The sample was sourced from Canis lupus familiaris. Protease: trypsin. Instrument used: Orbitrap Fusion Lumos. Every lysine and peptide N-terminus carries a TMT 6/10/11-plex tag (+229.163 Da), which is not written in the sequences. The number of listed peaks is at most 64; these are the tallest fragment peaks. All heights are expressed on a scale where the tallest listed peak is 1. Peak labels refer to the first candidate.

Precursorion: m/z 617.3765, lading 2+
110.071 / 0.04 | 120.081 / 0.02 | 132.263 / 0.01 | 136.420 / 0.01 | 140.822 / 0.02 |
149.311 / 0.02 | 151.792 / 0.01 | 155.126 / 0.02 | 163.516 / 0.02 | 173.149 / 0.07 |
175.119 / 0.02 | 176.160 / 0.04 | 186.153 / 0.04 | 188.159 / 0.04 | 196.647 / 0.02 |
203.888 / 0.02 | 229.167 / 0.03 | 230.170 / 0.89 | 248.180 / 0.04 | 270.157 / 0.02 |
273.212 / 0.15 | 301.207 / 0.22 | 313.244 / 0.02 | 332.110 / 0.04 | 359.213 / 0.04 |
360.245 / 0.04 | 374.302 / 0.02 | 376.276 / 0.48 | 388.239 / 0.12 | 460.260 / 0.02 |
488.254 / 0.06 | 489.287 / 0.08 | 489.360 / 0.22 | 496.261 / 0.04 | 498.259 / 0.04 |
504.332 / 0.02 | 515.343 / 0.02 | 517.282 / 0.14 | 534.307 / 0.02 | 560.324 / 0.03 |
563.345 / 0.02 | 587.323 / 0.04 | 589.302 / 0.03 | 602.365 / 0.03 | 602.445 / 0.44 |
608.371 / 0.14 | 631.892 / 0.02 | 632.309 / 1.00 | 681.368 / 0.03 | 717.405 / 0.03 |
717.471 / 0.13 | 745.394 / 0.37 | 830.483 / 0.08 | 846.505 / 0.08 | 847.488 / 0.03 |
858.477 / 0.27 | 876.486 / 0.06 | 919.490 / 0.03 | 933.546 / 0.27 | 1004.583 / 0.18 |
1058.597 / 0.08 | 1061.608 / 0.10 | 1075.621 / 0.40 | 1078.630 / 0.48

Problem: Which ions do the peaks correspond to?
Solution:
whole tag 230.170
a(1) 273.212
b(1) 301.207
SED internal 332.110
a(2) 360.245
y(1) 376.276
b(2) 388.239
a(3) 489.287
y(2) 489.360
b(3) 517.282
y(3) 602.445
prec-H2O++ 608.371
b(4) 632.309
y(4) 717.471
b(5) 745.394
a(6) 830.483
y(5) 846.505
b(6) 858.477
y(6) 933.546

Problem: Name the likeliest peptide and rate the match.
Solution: ASEDLLK
Chance of being right: 99%

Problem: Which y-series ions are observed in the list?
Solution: y1, y2, y3, y4, y5 and y6.

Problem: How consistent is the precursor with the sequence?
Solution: The theoretical m/z is 617.3764, which gives an error of +0.2 ppm.